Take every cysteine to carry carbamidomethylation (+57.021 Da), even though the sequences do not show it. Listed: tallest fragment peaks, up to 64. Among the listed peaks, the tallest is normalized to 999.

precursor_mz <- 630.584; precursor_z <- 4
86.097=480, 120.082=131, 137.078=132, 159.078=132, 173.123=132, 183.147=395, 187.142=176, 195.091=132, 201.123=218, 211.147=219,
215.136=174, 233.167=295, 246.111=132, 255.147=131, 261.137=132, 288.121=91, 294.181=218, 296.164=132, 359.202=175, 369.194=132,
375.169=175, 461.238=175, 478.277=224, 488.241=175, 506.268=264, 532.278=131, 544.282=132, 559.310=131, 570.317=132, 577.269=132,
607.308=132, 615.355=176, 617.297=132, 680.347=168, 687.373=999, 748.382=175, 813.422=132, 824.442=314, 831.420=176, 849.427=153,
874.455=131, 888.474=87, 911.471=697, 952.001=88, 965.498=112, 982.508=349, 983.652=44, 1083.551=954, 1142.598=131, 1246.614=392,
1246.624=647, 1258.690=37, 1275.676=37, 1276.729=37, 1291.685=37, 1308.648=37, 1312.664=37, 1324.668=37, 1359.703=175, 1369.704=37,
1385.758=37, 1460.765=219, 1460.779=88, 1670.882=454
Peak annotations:
687.37 → y7
1083.55 → y11
911.47 → y9
86.10 → immonium L/I
1670.88 → y16
1246.61 → y12
982.51 → y10
824.44 → y8
506.27 → b5
1460.77 → y14
201.12 → b2
187.14 → IT-CO internal
831.42 → b8-H2O
359.20 → y3
461.24 → AFIE internal
488.24 → b5-H2O
748.38 → b7
1359.70 → y13
215.14 → IT internal
680.35 → y13^2
849.43 → b8
159.08 → SA internal
120.08 → immonium F
255.15 → y2-NH3
559.31 → y5
1142.60 → b11-H2O
965.50 → y10-NH3
Best candidate: LSSAFIETPITLYTASHGASLSPR
Chance of being right: 0.99
Alternative assignments: -
Mods: none; Cleavages seen: 14 of 23; Protein: Filensin (BFSP1, Q06002); Position in protein: 319-342; Species: Bos taurus; Order not shown by the fragments: L1-S2, S3-F5, I6-E7, P9-I10, G18-A19, S20-L21, S22-R24

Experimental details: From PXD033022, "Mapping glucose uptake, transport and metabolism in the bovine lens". The sample was sourced from Bos taurus. The peptides result from digestion with trypsin. These spectra were measured on TripleTOF 5600.